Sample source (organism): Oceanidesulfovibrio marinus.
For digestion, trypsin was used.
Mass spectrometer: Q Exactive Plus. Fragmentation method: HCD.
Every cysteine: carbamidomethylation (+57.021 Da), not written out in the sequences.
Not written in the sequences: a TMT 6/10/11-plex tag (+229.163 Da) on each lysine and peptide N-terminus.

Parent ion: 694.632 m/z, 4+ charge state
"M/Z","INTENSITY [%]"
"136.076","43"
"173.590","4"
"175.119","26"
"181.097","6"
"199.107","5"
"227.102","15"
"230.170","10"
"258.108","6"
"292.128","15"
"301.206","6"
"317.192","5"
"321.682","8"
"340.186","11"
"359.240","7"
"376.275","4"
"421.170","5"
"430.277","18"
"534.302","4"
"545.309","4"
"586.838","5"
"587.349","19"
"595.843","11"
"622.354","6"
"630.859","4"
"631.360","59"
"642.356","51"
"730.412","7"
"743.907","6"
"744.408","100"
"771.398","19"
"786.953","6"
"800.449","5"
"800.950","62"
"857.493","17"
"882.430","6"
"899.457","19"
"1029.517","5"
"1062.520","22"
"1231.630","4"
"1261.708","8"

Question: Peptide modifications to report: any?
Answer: None to report.

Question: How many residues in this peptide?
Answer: Peptide length = 21 residues.

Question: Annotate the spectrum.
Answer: Imm-Y = 136.076, y1 = 175.119, int PE-CO = 199.107, int PE = 227.102, tag ion = 230.170, int QE = 258.108, int YQ = 292.128, y3 = 317.192, y6^2 = 321.682, int PEL = 340.186, int YQE = 421.170, y4 = 430.277, y5 = 545.309, b7-H2O^2 = 586.838, b7^2 = 595.843, b8-H2O^2 = 622.354, b8^2 = 631.360, y6 = 642.356, b10^2 = 744.408, y7 = 771.398, b11^2 = 800.950, b12^2 = 857.493, y8-NH3 = 882.430, y8 = 899.457, y9 = 1062.520, b8 = 1261.708

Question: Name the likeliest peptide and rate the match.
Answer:
1. KTGQESTAPELIYQEPDLAAR [99%]

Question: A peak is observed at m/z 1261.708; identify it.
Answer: The signal at m/z 1261.708 is annotated b8: the first 8 residues (KTGQESTA), charge 1+.